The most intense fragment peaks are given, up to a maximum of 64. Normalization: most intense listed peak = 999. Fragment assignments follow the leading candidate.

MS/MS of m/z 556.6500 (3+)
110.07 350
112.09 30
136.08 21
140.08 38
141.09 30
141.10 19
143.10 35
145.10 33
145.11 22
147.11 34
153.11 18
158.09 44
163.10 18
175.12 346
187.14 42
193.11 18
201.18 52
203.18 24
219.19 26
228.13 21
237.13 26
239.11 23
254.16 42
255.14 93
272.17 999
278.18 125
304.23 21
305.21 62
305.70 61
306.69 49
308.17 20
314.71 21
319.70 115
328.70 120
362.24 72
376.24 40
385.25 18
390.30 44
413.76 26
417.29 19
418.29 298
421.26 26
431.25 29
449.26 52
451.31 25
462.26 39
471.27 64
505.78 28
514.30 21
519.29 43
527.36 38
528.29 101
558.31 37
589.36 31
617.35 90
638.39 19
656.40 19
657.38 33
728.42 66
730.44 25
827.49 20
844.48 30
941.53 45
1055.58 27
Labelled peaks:
| m/z | ion |
|---|---|
| 175.12 | y1 +R |
| 272.17 | y2 +P |
| 418.29 | b1 +(itraq8)-L |
| 278.18 | b2++ +H |
| 656.40 | b3 +T |
| 328.70 | b3++ |
| 385.25 | b4++ +L |
| 413.76 | b5++ +G |
| 941.53 | b6 +D |
| 471.27 | b6++ |
| 1055.58 | b7 +N |
| 528.29 | b7++ |
| 158.09 | y1-NH3 |
| 254.16 | y2-H2O |
| 255.14 | y2-NH3 |
| 638.39 | b3-H2O |
| 319.70 | b3-H2O++ |
| 376.24 | b4-H2O++ |
| 462.26 | b6-H2O++ |
| 519.29 | b7-H2O++ |
| 390.30 | a1 |
| 527.36 | a2 |
| 228.13 | internal NL |
| 239.11 | internal HT |
| 110.07 | H immonium |
| 112.09 | R-NH3 immonium |
Proposed peptide: (itraq8)-LHTLGDNLLDPR
P(correct): 99%
PTMs: an iTRAQ 8-plex tag on the N-terminus
Share of listed intensity explained: 71%
Cleavages seen: 9 of 11
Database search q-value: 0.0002
Source protein: Laminin subunit beta-2 (LAMB2, P55268)
Position in protein: 252-263
Organism: Homo sapiens
Precursor neutral mass: 1666.928 Da
Residues the ladder does not order: L8-D10

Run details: The analysed material came from Homo sapiens. Conditions of this sample: material: uterosacral ligament connective tissue. The peptides result from digestion with trypsin. Acquired on Q Exactive.